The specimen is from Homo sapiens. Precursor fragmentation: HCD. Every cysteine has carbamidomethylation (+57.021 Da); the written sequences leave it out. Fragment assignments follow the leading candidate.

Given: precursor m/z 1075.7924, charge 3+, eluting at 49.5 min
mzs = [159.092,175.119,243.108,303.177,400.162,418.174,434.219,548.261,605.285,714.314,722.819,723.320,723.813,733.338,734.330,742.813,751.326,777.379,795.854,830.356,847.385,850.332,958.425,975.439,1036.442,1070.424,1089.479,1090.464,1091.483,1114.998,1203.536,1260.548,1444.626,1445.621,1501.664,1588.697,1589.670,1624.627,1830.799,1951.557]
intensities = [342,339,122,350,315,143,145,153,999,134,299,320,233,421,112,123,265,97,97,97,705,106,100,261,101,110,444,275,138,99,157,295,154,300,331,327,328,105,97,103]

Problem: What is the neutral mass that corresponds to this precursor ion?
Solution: Taking the proton mass 1.00728 off the m/z and then multiplying by 3 gives 3224.355 Da.

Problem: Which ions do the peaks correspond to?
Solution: 605.29 = y5, 847.39 = y7, 1089.48 = y9, 733.34 = y6, 303.18 = y2, 159.09 = imm(W), 175.12 = y1, 1501.66 = y14, 1588.70 = y15, 723.32 = y13²⁺ M+1, 400.16 = b4-H2O, 722.82 = y13²⁺, 1260.55 = y11, 751.33 = y14²⁺, 975.44 = y8, 1203.54 = y10, 1444.63 = y13, 548.26 = y4, 434.22 = y3, 418.17 = b4, 714.31 = y13-NH3²⁺, 742.81 = y14-NH3²⁺, 243.11 = int QN, 958.43 = y8-NH3, 830.36 = y7-NH3, 1830.80 = y17

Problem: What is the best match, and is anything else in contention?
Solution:
#1 SSWGMMGMLASQQNQSGPSGNNQNQGNMQR 0.99

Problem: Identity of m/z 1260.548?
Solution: m/z 1260.548 is due to y11, that is, the last 11 residues (GNNQNQGNMQR), charge 1+.

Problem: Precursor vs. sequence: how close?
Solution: Expected m/z 1075.7941; deviation -1.6 ppm.

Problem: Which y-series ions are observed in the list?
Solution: y1, y2, y3, y4, y5, y6, y7, y8, y9, y10, y11, y13, y14, y15 and y17.